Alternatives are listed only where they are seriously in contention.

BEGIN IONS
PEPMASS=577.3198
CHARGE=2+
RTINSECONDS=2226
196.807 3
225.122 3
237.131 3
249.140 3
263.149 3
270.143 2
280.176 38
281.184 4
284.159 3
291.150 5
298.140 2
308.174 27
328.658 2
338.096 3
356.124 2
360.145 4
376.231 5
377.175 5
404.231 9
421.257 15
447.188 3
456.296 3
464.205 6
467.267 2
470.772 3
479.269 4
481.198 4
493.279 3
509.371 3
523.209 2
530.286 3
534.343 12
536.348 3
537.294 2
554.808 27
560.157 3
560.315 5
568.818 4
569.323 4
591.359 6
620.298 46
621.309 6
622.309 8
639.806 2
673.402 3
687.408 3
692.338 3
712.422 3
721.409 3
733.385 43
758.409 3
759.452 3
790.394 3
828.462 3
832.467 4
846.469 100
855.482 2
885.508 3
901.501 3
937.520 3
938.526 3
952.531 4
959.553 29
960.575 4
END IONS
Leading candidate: (+57.02)-HLLIGVSSDR - 0.50; or H(+57.02)LLIGVSSDR - 0.35
Protein: ATP synthase F(1) complex subunit gamma, mitochondrial (ATP5F1C, P36542); Position in protein: 91-100; Precursor neutral mass: 1152.625 Da
Peaks accounted for (first sequence):
a2	280.176
b2	308.174
y3-NH3	360.145
y3	377.175
b3	421.257
y4-NH3	447.188
y4	464.205
b4	534.343
parent-NH3 2+	568.818
parent-NH3 2+ isotope	569.323
b5	591.359
y6	620.298
y7	733.385
b7-H2O	759.452
y8-H2O	828.462
y8	846.469
y9	959.553

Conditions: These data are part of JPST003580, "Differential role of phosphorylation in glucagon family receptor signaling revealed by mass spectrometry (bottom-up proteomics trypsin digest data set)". Sample species: Homo sapiens. Conditions of this sample: strain: FreeStyle 293-F; material: cells; treatment: vehicle (DMSO); time: 10 min. Proteolytic enzyme: trypsin.